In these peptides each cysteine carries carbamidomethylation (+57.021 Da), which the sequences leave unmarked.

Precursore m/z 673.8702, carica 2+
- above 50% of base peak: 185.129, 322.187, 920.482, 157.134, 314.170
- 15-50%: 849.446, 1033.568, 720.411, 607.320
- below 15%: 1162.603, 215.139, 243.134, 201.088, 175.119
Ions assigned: b2 = 185.129, y2 = 322.187, y8 = 920.482, a2 = 157.134, b3 = 314.170, y7 = 849.446, y9 = 1033.568, y6 = 720.411, y5 = 607.320, y10 = 1162.603, internal LE-CO = 215.139, internal LE = 243.134, internal AE = 201.088, y1 = 175.119
Best candidate: ALEIAELAVDFR
How sure: 99%
Formula: C61H99N15O19 | Calculated monoisotopic mass: 1345.7242 Da | Backbone bonds with an ion: 8 of 11 | Measured neutral mass: 1345.726 Da

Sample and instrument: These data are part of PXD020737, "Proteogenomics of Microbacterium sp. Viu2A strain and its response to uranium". The analysed material came from Microbacterium sp. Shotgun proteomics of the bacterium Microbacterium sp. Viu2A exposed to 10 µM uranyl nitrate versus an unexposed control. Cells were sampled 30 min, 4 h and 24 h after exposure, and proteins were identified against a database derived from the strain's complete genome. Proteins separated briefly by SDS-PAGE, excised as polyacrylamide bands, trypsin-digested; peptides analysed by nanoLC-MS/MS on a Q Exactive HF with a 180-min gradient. Conditions of this sample: strain: Viu2A. Enzyme used for proteolysis: trypsin. Source instrument: Q Exactive HF.